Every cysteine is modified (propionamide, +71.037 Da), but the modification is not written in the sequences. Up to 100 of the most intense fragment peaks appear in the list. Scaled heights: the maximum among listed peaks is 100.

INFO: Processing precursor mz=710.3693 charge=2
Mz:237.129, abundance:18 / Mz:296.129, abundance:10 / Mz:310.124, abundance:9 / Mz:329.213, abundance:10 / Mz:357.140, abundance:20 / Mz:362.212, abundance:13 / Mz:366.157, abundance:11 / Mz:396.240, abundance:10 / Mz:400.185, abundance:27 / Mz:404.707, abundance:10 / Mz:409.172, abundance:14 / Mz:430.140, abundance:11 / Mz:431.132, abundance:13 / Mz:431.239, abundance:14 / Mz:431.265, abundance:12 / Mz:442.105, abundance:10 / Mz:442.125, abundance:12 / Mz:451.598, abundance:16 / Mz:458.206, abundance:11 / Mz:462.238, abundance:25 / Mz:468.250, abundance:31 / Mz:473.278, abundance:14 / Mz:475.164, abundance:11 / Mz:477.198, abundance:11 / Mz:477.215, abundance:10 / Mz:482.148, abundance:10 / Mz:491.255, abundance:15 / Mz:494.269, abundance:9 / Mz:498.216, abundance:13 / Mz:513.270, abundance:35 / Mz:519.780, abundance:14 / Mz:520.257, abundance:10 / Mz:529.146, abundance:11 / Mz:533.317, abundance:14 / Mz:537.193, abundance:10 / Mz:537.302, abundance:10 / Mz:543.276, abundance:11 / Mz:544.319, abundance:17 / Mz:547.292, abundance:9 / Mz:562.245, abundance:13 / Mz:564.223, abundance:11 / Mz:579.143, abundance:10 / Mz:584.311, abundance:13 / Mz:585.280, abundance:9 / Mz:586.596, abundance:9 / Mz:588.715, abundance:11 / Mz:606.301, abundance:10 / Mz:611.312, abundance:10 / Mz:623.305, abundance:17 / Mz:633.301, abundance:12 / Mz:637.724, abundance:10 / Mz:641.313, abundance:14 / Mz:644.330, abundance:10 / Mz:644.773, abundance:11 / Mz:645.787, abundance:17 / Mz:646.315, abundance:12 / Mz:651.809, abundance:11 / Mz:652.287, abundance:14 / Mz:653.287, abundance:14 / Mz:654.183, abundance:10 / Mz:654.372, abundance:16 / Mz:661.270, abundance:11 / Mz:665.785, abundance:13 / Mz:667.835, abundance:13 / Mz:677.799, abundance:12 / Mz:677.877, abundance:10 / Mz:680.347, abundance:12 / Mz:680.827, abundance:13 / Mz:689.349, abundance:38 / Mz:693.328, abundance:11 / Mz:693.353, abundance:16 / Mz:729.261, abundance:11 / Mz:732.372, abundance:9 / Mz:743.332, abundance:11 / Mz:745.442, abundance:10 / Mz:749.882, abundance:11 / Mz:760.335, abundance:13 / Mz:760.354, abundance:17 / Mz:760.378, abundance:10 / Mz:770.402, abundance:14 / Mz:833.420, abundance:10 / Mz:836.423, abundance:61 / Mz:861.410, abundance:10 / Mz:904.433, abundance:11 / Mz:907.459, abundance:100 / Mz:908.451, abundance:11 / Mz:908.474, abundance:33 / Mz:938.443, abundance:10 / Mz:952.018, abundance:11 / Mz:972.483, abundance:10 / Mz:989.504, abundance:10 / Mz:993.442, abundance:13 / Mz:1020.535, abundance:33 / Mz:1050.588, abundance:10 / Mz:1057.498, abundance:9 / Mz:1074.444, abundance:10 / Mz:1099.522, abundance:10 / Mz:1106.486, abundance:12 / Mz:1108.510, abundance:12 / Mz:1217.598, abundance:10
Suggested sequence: AEAQLAYELQGAR
Estimated probability: 0.65
Measured neutral mass: 1418.724 Da
Assigned peaks:
431.24: y4
544.32: y5
836.42: y7
907.46: y8
1020.54: y9
400.19: b4
513.27: b5
584.31: b6
989.50: b9
972.48: b9-17
1099.52: b10-18

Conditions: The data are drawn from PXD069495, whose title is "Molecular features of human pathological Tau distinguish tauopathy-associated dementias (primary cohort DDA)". The biological source of the sample is Homo sapiens. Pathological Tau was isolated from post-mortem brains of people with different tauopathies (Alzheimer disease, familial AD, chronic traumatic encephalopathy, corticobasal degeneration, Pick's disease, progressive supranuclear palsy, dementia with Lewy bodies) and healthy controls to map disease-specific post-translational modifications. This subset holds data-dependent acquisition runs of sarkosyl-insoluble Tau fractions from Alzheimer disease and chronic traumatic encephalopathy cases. Recorded for this sample: material: cerebral cortex; clinical group: Alzheimer disease; extract: sarkosyl-insoluble fraction. The digesting enzyme was trypsin. The peptides were measured on timsTOF Pro.